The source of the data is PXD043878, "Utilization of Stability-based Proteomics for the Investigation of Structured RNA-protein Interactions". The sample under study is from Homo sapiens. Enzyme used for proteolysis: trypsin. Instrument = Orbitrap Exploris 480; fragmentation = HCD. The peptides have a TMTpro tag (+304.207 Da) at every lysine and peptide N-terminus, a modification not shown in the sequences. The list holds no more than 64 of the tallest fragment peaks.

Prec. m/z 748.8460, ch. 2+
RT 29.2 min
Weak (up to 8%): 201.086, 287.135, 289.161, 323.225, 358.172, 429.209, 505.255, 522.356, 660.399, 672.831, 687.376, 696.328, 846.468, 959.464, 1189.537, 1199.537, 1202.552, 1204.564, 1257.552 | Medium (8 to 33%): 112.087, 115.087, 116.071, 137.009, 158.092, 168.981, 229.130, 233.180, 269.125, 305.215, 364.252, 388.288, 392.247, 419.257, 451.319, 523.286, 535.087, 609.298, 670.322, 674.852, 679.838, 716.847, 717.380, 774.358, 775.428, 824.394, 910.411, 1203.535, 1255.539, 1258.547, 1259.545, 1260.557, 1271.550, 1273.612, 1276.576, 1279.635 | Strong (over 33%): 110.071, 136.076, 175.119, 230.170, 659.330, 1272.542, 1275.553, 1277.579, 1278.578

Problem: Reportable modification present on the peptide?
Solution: Yes, record oxidation on M3.

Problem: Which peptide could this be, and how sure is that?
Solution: SMM[Oxidation]MSYAAER - 0.90

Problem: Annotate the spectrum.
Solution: 112.087 [immonium R-NH3]; 136.076 [immonium Y]; 158.092 [y1-NH3]; 175.119 [y1]; 287.135 [y2-NH3]; 305.215 [cleaved tag]; 358.172 [y3-NH3]; 364.252 [a1]; 392.247 [b1]; 429.209 [y4-NH3]; 523.286 [b2]; 609.298 [y5]; 670.322 [b3]; 696.328 [y6]; 716.847 [parent-CH4SO++]; 824.394 [b5-CH4SO]; 910.411 [y8-CH4SO]

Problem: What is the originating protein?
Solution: Protein SON (SON, P18583), residues 998 to 1007.

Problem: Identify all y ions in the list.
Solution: y1, y5 and y6.